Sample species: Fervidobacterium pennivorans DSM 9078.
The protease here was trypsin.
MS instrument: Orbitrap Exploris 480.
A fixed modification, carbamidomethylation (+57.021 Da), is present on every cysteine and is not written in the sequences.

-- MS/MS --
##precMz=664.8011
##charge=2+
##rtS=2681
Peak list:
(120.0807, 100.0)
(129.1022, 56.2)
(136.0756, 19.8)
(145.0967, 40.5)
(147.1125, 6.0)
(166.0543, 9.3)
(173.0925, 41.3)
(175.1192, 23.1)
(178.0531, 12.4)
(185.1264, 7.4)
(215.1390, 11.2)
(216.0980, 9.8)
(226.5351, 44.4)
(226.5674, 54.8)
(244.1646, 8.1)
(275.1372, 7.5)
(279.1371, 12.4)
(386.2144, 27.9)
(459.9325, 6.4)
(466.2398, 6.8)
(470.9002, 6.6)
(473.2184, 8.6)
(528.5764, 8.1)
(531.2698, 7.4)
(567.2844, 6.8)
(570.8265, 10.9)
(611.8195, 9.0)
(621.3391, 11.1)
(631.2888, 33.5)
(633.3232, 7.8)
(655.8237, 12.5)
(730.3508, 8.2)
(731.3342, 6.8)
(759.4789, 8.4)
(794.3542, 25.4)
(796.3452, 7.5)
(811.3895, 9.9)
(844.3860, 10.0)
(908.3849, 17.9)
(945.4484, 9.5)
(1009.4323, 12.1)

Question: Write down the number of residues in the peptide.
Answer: Residues: 12.

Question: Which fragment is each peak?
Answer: 166.0543 [y1] | 279.1371 [y2] | 473.2184 [y4] | 631.2888 [y6] | 794.3542 [y7] | 908.3849 [y8] | 1009.4323 [y9] | 173.0925 [b2] | 215.1390 [y2-CH4SO] | 730.3508 [y7-CH4SO] | 945.4484 [y9-CH4SO] | 145.0967 [a2] | 216.0980 [int TN] | 120.0807 [immonium F] | 136.0756 [immonium Y]

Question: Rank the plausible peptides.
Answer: TAFTNYGTGHIM[Oxidation] [confident]